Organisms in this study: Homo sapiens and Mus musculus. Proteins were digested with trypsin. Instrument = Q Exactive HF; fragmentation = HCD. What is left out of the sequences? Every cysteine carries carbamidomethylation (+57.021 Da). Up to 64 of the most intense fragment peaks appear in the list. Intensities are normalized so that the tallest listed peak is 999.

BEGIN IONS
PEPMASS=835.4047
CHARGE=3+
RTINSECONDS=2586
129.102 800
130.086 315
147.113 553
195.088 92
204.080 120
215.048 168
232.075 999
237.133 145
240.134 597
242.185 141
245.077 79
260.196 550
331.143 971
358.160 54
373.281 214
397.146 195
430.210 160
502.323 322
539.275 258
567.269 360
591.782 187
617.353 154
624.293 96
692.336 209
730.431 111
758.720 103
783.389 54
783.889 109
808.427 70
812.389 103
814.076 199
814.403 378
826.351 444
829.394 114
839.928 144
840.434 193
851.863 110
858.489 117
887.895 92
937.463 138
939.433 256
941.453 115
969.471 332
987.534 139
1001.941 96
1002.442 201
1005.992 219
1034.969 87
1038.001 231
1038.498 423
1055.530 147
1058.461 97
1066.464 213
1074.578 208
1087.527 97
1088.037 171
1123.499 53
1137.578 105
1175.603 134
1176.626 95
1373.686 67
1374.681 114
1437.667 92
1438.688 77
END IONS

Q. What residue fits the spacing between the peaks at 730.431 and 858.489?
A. The gap equals 128.058 and corresponds to glutamine (Q), which has a residue mass of 128.059.

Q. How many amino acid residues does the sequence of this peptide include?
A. Its length is 22 residues.

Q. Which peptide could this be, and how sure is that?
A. ACVVHGSDLKDM[Oxidation]TSEQLDEILK (0.99)

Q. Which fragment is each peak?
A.
ion	m/z
y1	147.113
y2	260.196
y3	373.281
y4	502.323
y5	617.353
y6	730.431
y7	858.489
y8	987.534
y10	1175.603
y12	1437.667
y13²⁺	783.389
y14²⁺	839.928
y17²⁺	969.471
y18²⁺	1038.001
y19²⁺	1087.527
b2	232.075
b3	331.143
b4	430.210
b5	567.269
b6	624.293
b8	826.351
b9	939.433
b11²⁺	591.782
b16²⁺	887.895
b18²⁺	1001.941
b19²⁺	1066.464
y1-H2O	129.102
y1-NH3	130.086
y2-H2O	242.185
y19-CH4SO²⁺	1055.530
a2	204.080
a5	539.275
precursor-CH4SO³⁺	814.076
precursor-H2O³⁺	829.394
int. HG	195.088
int. VH	237.133
int. DE	245.077
int. LDE	358.160
int. HGSD	397.146
precursor-CH4SO³⁺ M+1	814.403
y14²⁺ M+1	840.434
b18²⁺ M+1	1002.442
y18²⁺ M+1	1038.498
y19²⁺ M+1	1088.037

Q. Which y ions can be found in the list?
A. y1, y2, y3, y4, y5, y6, y7, y8, y10, y12, y13, y14, y17, y18 and y19.

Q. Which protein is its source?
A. Sodium/potassium-transporting ATPase subunit alpha-2 (ATP1A2, P50993, Homo sapiens), residues 659 to 680.

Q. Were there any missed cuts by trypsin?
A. 1 missed, following K10.